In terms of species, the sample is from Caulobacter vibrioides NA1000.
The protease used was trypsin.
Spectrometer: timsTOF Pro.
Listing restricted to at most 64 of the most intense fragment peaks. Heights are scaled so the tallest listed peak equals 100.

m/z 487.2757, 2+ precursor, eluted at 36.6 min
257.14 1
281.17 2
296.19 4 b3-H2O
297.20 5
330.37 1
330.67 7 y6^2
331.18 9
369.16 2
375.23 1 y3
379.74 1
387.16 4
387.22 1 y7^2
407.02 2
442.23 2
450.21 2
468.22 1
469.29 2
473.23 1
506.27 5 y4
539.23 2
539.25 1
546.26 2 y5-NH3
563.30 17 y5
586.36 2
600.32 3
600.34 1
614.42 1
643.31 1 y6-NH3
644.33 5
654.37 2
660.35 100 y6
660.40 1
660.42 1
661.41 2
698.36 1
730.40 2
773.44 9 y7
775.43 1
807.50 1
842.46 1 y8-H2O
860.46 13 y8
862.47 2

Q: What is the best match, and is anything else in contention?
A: LSLPGMTVR (99%)

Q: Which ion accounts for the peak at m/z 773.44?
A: Peak at m/z 773.44, assigned y7: the last 7 residues (LPGMTVR), charge 1+.